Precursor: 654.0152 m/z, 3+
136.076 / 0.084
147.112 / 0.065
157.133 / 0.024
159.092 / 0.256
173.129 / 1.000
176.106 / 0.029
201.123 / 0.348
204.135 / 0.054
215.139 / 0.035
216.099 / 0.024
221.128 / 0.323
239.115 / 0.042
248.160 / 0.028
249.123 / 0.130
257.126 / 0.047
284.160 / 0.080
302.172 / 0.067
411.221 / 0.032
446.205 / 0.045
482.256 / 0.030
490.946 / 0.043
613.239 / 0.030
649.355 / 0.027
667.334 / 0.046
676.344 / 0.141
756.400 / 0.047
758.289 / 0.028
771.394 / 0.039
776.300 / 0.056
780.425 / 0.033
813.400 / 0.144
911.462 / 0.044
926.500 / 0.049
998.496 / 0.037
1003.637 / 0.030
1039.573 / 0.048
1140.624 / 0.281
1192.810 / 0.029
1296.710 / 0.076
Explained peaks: 147.11 is y1 +K, 204.14 is y2 +G, 676.34 is y7, 813.40 is y8 +H, 926.50 is y9 +I, 1039.57 is y10 +L, 1140.62 is y11 +T, 1296.71 is y13 +GV, 756.40 is y15++ +SQ, 201.12 is b2 +TV, 302.17 is b3 +T, 284.16 is b3-H2O, 173.13 is a2, 215.14 is TL internal, 216.10 is SQ internal, 221.13 is TF-CO internal, 249.12 is TF internal
Proposed sequence: TVTFSQGVTLIHGLNGMGK (secure)
Theoretical neutral mass: 1959.0248 Da
Error: -0.5 ppm
Bonds covered: 11 of 18
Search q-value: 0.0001
From protein: Rad50/SbcC-type AAA domain-containing protein (NVIE_009080, A0A060HHU9)
Protein's organism: Nitrososphaera viennensis
Neutral mass: 1959.024 Da
Order taken from the database: T1-V2, S5-Q6, G7-V8, G13-M17

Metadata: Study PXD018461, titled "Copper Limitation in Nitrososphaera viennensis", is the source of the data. Biological source: Nitrososphaera viennensis EN76. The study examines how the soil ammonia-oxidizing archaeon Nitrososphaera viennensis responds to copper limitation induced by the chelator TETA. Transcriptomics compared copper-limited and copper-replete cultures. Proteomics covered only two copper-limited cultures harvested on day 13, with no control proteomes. Digestion protease: trypsin. Recorded on Q Exactive Plus. Fragment peaks have been charge-reduced to 1+ wherever their charge could be determined.